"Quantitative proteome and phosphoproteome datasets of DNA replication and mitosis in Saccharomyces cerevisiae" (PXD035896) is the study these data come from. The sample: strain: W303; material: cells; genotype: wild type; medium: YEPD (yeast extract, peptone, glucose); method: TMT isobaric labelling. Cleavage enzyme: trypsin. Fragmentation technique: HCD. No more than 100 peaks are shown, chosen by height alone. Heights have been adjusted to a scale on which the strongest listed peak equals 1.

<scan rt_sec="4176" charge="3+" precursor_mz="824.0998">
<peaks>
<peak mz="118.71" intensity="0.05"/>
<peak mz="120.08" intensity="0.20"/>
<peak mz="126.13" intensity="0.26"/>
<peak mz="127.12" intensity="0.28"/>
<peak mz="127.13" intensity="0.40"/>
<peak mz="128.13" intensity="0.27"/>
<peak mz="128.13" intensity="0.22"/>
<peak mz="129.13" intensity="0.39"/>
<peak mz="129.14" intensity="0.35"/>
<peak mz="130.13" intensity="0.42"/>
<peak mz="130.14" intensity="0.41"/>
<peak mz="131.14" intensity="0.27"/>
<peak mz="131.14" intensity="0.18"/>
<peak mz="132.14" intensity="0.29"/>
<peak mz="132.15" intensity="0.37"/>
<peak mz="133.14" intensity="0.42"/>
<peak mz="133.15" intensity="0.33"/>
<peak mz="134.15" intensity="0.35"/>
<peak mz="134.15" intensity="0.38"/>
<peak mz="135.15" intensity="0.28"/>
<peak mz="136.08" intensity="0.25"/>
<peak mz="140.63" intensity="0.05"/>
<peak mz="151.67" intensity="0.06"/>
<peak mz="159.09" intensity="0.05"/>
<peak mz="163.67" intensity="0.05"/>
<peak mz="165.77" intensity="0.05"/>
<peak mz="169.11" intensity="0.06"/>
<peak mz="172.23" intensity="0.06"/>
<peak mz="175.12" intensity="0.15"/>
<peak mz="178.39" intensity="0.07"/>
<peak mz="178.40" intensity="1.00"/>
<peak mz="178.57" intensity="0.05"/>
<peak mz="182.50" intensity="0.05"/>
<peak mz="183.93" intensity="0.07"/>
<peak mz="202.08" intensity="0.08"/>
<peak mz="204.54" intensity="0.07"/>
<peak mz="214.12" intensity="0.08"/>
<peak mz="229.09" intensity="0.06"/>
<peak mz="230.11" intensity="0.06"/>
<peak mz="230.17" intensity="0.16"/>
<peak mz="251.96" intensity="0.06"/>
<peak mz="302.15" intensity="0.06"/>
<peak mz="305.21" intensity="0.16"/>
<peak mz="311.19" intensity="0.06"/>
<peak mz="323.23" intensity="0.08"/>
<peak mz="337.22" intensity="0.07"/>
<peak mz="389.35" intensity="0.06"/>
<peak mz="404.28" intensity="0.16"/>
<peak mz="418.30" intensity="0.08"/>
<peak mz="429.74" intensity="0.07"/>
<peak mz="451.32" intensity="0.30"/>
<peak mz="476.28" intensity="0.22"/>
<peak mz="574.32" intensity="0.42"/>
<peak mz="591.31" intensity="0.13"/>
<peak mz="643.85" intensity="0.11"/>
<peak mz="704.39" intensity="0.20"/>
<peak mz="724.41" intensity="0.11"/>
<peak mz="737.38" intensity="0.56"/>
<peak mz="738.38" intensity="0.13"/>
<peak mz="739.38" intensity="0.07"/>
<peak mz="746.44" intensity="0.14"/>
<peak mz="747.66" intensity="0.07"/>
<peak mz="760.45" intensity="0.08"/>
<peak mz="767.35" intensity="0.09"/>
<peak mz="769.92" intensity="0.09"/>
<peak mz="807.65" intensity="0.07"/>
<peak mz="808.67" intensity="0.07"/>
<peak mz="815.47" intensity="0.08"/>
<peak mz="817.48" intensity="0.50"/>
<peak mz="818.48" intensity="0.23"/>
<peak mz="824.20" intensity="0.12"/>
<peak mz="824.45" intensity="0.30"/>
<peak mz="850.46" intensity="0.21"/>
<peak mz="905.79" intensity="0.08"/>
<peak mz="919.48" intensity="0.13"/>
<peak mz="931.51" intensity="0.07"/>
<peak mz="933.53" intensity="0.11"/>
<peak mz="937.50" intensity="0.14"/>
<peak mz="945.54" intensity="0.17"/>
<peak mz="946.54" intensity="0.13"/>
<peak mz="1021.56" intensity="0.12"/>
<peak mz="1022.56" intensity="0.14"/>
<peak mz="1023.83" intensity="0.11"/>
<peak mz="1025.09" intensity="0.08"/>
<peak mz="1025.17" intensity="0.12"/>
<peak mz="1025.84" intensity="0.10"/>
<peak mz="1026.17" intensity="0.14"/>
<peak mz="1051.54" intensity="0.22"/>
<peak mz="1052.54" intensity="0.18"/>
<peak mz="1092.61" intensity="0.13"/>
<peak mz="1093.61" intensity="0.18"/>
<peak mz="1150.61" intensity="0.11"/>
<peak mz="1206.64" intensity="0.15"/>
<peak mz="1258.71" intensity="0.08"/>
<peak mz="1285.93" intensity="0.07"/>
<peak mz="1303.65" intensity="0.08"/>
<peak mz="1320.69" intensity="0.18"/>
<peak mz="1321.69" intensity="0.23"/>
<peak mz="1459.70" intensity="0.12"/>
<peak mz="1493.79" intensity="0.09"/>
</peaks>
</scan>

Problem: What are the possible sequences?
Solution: (tmtpro)-PGDYLSNVNNFQLIDSTLR
Conf.: very strong

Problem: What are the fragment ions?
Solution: 120.08 imm(F), 126.13 tag reporter, 127.12 tag reporter, 127.13 tag reporter, 128.13 tag reporter, 128.13 tag reporter, 129.13 tag reporter, 129.14 tag reporter, 130.13 tag reporter, 130.14 tag reporter, 131.14 tag reporter, 131.14 tag reporter, 132.14 tag reporter, 132.15 tag reporter, 133.14 tag reporter, 133.15 tag reporter, 134.15 tag reporter, 134.15 tag reporter, 135.15 tag reporter, 136.08 imm(Y), 175.12 y1, 202.08 internal SN, 214.12 internal NV, 229.09 internal NN, 305.21 intact tag, 476.28 y4, 574.32 b3, 591.31 y5, 704.39 y6, 737.38 b4, 738.38 b4 isotope, 817.48 y7, 818.48 y7 isotope, 850.46 b5, 919.48 b6-H2O, 937.50 b6, 945.54 y8, 946.54 y8 isotope, 1051.54 b7, 1052.54 b7 isotope, 1092.61 y9, 1150.61 b8, 1206.64 y10, 1303.65 y11-NH3, 1320.69 y11, 1321.69 y11 isotope

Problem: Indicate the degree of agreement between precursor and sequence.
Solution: The error is -2.0 ppm relative to the theoretical m/z of 824.1014.